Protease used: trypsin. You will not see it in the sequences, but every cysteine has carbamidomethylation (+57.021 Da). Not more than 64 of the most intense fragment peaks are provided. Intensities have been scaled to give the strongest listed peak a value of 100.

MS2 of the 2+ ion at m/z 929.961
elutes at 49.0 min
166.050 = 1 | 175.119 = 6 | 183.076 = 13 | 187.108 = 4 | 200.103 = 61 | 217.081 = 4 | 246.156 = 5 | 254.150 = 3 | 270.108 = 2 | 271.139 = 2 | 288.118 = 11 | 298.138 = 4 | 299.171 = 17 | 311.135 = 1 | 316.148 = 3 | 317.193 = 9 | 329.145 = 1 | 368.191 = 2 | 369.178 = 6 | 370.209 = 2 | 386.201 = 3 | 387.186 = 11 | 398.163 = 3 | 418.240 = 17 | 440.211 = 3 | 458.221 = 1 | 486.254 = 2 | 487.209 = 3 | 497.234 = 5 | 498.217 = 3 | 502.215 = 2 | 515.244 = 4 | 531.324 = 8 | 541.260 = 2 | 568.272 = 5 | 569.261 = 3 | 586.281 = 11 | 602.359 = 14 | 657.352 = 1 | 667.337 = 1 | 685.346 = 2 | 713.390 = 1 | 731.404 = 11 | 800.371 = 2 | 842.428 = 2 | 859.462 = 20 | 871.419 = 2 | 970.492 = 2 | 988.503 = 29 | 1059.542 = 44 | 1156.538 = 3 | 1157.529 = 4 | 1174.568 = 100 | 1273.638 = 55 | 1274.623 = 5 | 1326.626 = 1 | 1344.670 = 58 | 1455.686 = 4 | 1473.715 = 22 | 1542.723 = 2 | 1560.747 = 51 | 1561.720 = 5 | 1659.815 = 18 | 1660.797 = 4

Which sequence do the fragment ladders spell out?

With m/z 929.961 and charge 2+, the precursor has a neutral mass of 1857.907 Da.

For the y series, read from the C-terminus and start from water plus a proton (19.018):
y1 175.119: +156.101 = R
y2 246.156: +71.037 = A
y3 317.193: +71.037 = A
y4 418.240: +101.047 = T
y5 531.324: +113.084 = L/I
y6 602.359: +71.035 = A
y7 731.404: +129.045 = E
y8 859.462: +128.058 = Q
y9 988.503: +129.041 = E
y10 1059.542: +71.039 = A
y11 1174.568: +115.026 = D
y12 1273.638: +99.070 = V
y13 1344.670: +71.032 = A
y14 1473.715: +129.045 = E
y15 1560.747: +87.032 = S
y16 1659.815: +99.068 = V
From the last y ion up to MH+: 199.10 = possibly A + Q (order not shown)

b series read N-terminus first; origin at a proton (1.007):
b2 200.103: +199.096 = possibly A + Q (order not shown)
b3 299.171: +99.068 = V
b4 386.201: +87.030 = S
b5 515.244: +129.043 = E
b6 586.281: +71.037 = A
b7 685.346: +99.065 = V
b8 800.371: +115.025 = D
b9 871.419: +71.048 = A
b(n) 1542.723: +671.304 = an open gap
Last b -> MH+ - H2O (whole peptide): 298.18 = an open gap

What the steps support is <gap 199.096>VSEAVDAEQEALTAAR; they leave the rest open. Leu and Ile weigh the same, so both are written L.

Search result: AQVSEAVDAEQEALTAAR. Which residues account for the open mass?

199.096: AQ, 199.096 by calculation
Its calculated mass is 1857.907 Da, and the precursor gives 1857.907.

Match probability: 0.99
Peak annotations:
ion	m/z
y1	175.119
y2	246.156
y3	317.193
y4	418.240
y5	531.324
y6	602.359
y7	731.404
y8	859.462
y9	988.503
y10	1059.542
y11	1174.568
y12	1273.638
y13	1344.670
y14	1473.715
y15	1560.747
y16	1659.815
b2	200.103
b3	299.171
b4	386.201
b5	515.244
b6	586.281
b7	685.346
b8	800.371
b9	871.419
b15	1542.723
y7-H2O	713.390
y8-NH3	842.428
y9-H2O	970.492
b2-NH3	183.076
b4-H2O	368.191
b4-NH3	369.178
b5-H2O	497.234
b5-NH3	498.217
b6-H2O	568.272
b6-NH3	569.261
b7-H2O	667.337
a7	657.352
int(VS)	187.108
int(SE)	217.081
int(SEA-H2O)	270.108
int(SEA)	288.118
int(VSE-H2O)	298.138
int(AEQ-H2O)	311.135
int(VSE)	316.148
int(AEQ)	329.145
int(VSEA)	387.186